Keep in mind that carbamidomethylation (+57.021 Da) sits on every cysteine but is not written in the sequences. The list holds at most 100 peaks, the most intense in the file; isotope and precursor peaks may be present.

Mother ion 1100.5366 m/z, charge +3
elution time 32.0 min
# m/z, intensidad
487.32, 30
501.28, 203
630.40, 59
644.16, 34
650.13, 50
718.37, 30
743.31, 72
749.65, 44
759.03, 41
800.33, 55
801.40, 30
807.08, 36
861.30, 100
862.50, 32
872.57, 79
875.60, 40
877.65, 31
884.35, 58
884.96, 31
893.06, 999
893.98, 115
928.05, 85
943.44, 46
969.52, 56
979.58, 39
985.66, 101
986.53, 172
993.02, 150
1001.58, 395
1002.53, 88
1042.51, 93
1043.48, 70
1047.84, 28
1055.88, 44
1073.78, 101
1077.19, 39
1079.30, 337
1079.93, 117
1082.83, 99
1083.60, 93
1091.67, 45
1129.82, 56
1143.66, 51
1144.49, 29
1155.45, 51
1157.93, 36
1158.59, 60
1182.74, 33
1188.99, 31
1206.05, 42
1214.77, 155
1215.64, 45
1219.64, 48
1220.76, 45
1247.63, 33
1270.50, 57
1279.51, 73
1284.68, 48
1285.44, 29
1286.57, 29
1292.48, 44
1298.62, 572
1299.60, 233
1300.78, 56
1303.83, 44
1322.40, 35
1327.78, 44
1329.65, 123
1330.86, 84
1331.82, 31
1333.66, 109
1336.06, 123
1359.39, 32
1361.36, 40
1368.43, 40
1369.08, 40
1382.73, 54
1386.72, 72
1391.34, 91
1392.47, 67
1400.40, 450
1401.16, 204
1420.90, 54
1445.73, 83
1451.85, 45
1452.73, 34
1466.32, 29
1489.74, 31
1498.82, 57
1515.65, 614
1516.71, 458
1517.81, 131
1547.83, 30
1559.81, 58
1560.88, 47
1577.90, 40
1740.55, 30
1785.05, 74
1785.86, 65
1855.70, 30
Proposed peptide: VGVGM(ox)TRPEVTWGEPQNM(ox)PTDIELEPVTGK [secure]
Theoretical neutral mass: 3298.5850 Da
Error: +0.9 ppm
Explained intensity: 59%
Cleavages seen: 15 of 29
Source protein: ESX-5 secretion system protein EccC5 (eccC5, P9WNA5)
Protein positions: 165-194
Taxon: Mycobacterium tuberculosis
Neutral mass: 3298.588 Da
Explained peaks: y5 = 501.28, y6 = 630.40, y7 = 743.31, y8 = 872.57, y9 = 985.66, y12 = 1298.62, y13 = 1445.73, y14 = 1559.81, y16²⁺ = 893.06, y19²⁺ = 1079.30, y25²⁺ = 1420.90, b9 = 943.44, b10 = 1042.51, b11 = 1143.66, b12 = 1329.65, b13 = 1386.72, b14 = 1515.65, b17²⁺ = 928.05, b18²⁺ = 1001.58, b22²⁺ = 1214.77, b24²⁺ = 1336.06, b25²⁺ = 1400.40, b25-H2O²⁺ = 1391.34, b10 iso1 = 1043.48, b11 iso1 = 1144.49, y12 iso1 = 1299.60, b14 iso1 = 1516.71, y14 iso1 = 1560.88

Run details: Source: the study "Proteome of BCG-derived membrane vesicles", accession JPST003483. Species sampled: Mycobacterium tuberculosis variant bovis BCG. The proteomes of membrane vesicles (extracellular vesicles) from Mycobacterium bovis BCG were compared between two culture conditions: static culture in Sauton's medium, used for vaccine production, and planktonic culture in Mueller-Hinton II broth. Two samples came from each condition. The sample: strain: BCG; material: membrane vesicles; extract: SDS-PAGE in-gel tryptic digest. The protease here was trypsin. These spectra were measured on LTQ Orbitrap Velos Pro. Fragment m/z values are accurate only to about 0.5.